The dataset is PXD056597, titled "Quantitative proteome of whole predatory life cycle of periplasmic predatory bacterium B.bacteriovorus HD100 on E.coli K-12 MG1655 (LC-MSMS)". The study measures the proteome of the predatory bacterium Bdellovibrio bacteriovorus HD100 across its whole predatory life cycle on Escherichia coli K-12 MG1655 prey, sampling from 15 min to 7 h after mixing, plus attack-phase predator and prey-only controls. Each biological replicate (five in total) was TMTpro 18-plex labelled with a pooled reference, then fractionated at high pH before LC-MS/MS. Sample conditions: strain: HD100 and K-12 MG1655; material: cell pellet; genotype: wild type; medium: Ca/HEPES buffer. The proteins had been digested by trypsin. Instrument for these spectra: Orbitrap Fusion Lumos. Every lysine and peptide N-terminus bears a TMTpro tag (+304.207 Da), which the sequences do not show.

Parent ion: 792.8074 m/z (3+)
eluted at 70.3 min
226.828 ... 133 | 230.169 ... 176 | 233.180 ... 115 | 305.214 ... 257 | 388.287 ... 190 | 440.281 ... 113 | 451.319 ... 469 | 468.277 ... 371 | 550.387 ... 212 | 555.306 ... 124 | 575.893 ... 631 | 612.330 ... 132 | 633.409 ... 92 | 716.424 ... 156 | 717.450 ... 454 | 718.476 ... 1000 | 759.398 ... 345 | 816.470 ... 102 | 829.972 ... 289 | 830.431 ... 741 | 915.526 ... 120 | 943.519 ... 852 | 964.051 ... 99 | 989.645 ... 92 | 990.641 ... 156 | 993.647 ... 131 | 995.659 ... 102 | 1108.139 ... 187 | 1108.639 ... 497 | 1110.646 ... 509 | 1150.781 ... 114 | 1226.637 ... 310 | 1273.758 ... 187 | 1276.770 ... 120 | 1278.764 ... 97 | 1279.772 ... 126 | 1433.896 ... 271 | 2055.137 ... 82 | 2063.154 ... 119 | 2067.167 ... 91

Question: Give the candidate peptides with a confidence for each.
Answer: YSGFALPADKPAVK [very high]

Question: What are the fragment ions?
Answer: y4 = 718.476 | b6 = 943.519 | b5 = 830.431 | y5²⁺ = 575.893 | y1 = 451.319 | y8²⁺ = 717.450 | b1 = 468.277 | b4 = 759.398 | b9 = 1226.637 | b10²⁺ = 829.972 | y8 = 1433.896 | intact tag = 305.214 | y2 = 550.387 | int PADK = 716.424 | b3 = 612.330 | b2 = 555.306 | a6 = 915.526 | y5 = 1150.781 | a1 = 440.281 | y6²⁺ = 633.409

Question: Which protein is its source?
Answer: Electron transfer flavoprotein subunit beta (etfB, Q6MRQ2), residues 220 to 233.